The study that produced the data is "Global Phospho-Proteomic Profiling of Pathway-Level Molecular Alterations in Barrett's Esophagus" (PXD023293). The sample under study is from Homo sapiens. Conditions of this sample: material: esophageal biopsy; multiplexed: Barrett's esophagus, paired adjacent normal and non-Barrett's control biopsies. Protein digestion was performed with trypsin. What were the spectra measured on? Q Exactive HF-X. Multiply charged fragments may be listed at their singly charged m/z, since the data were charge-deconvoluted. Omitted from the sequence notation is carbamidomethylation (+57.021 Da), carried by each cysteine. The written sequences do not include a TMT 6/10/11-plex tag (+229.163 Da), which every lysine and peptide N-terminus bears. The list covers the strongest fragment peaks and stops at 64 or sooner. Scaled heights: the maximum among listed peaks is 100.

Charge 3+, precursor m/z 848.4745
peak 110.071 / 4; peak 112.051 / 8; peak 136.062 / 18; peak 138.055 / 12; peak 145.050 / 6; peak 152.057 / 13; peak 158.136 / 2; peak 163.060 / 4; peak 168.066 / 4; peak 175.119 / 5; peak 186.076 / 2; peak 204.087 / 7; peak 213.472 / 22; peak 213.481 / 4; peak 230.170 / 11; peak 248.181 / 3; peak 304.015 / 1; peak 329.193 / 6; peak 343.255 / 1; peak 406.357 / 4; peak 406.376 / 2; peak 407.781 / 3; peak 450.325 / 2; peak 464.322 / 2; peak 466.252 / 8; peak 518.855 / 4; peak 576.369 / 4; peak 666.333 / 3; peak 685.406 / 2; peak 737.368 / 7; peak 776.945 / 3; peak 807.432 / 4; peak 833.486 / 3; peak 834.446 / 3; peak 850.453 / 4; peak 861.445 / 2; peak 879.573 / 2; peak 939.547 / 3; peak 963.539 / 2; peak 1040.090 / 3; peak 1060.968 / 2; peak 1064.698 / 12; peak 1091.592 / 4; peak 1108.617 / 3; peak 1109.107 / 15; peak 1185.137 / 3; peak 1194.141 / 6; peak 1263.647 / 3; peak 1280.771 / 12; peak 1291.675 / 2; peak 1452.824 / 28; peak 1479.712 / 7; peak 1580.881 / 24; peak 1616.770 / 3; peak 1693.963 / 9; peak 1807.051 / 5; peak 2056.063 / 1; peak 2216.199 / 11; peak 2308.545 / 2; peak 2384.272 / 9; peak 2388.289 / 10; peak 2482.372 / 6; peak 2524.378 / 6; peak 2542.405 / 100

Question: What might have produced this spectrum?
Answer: INKLHSEGDQLLAAEHPGR
Estimated confidence: near certain, 99%

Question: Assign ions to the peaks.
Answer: {"1452.82": "b9+", "1580.88": "b10+", "1280.77": "b7+", "1064.70": "b5+", "230.17": "cleaved tag", "1693.96": "b11+", "466.25": "y4+", "1479.71": "y14+", "737.37": "y7+", "329.19": "y3+", "175.12": "y1+", "1807.05": "b12+", "1091.59": "y10+", "110.07": "imm. H", "850.45": "y8+", "576.37": "b6++", "1263.65": "y12+", "939.55": "b13++", "407.78": "b3++", "666.33": "y6+", "1616.77": "y15+", "464.32": "b4++", "963.54": "y9+", "343.26": "b1+"}

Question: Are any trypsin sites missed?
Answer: The sequence shows 1: after K3.

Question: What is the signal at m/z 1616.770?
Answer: m/z: 1616.770 | Ion: y15+ | Description: the last 15 residues (HSEGDQLLAAEHPGR), charge 1+

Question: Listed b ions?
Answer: b1, b3, b4, b5, b6, b7, b9, b10, b11, b12 and b13.

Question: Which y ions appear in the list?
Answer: y1, y3, y4, y6, y7, y8, y9, y10, y12, y14 and y15.